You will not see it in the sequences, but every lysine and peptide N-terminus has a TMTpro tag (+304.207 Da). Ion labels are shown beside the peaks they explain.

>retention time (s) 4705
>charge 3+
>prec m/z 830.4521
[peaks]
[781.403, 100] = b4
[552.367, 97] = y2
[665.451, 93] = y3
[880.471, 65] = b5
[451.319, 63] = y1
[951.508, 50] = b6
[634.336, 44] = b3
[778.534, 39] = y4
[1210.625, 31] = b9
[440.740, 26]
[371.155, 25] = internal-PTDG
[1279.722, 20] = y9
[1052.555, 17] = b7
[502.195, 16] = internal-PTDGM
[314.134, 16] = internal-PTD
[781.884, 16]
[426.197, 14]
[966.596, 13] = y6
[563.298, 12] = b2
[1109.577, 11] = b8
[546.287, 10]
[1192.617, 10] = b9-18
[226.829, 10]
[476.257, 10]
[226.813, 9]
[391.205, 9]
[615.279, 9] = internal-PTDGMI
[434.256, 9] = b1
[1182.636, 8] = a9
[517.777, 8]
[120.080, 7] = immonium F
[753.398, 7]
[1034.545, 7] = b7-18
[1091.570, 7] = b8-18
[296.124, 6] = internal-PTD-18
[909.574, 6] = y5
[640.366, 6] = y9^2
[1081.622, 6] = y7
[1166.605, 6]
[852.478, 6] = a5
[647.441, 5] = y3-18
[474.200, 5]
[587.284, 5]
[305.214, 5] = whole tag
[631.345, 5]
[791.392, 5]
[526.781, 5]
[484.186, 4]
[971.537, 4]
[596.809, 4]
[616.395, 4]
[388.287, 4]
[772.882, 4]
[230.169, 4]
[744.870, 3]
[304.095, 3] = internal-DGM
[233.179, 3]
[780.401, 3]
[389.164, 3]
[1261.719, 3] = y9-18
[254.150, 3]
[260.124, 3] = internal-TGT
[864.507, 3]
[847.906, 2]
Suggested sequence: EEAFVATGTPTDGMILTK, 0.99
Theoretical neutral mass: 2488.3380 Da
Share of listed intensity explained: 80%
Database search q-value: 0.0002
Taxon: Bdellovibrio bacteriovorus
Neutral mass: 2488.334 Da
Stretches of unproven order: P10-T11

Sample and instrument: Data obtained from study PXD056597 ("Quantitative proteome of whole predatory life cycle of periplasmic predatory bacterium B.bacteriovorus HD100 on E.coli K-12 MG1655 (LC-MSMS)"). Species: Bdellovibrio bacteriovorus HD100. Recorded for this sample: strain: HD100 and K-12 MG1655; material: cell pellet; genotype: wild type; medium: Ca/HEPES buffer. The enzyme used for digestion was trypsin. Run on Orbitrap Fusion Lumos.